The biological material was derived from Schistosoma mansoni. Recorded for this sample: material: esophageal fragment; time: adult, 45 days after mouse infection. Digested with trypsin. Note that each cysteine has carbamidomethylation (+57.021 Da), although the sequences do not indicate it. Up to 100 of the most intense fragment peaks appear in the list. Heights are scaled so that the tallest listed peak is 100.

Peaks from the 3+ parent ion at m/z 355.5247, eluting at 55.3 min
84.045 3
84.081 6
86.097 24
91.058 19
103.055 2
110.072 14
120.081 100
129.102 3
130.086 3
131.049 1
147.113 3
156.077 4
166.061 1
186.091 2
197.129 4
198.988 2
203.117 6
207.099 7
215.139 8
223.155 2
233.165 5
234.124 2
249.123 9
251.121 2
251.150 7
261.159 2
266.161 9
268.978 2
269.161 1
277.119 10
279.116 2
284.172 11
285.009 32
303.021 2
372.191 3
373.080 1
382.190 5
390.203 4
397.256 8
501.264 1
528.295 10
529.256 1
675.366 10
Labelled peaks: 147.113 [y1 +K], 284.172 [y2 +H], 397.256 [y3 +L], 528.295 [y4 +M], 675.366 [y5 +F], 277.119 [b2 +FE], 390.203 [b3 +L], 129.102 [y1-H2O], 130.086 [y1-NH3], 266.161 [y2-H2O], 372.191 [b3-H2O], 249.123 [a2], 223.155 [int LH-CO], 233.165 [int LF-CO], 251.121 [int FM-CO], 251.150 [int LH], 261.159 [int LF], 279.116 [int FM], 382.190 [int MLH], 529.256 [int FMLH], 84.045 [E-H2O immonium], 84.081 [K-NH3 immonium], 86.097 [L/I immonium], 110.072 [H immonium], 120.081 [F immonium]
Sequence: FELFMLHK
Confidence: 0.99
Elemental formula: C52H77N11O11S | Matched intensity: 72% | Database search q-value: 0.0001 | Protein's organism: Schistosoma mansoni | Precursor neutral mass: 1063.552 Da